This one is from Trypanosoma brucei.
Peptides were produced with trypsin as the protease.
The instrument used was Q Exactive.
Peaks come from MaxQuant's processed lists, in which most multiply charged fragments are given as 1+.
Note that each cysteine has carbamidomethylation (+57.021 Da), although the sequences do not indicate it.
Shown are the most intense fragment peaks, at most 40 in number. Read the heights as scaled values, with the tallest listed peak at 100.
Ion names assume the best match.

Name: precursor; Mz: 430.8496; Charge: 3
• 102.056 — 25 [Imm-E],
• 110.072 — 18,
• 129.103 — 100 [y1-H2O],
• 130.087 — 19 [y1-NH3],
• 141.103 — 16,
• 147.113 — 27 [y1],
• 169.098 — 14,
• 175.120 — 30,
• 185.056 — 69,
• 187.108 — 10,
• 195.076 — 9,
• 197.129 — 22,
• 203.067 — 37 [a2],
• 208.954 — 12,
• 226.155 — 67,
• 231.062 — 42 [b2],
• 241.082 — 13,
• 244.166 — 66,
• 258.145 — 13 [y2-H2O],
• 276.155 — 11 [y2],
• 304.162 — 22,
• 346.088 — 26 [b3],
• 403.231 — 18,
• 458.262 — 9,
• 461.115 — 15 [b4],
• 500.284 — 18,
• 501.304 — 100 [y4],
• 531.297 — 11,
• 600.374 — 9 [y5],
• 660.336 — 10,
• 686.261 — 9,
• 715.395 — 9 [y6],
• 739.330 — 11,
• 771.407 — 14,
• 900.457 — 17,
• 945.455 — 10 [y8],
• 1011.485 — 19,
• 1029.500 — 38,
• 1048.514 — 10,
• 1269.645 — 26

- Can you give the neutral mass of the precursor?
  The value is 1289.527 Da, the product of (m/z − 1.00728) and 3.

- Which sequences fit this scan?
  DDDDDDVPKEK, high, 99%

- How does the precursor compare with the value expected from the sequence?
  A theoretical m/z of 430.8492 puts the error at +0.8 ppm.

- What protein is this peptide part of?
  Elongation factor 1 gamma, putative (Tb11.01.4750, Q382L7), residues 364 to 374 (shared; other genes: 1).

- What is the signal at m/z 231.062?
  The peak at m/z 231.062 belongs to b2, i.e. the first 2 residues (DD), charge 1+.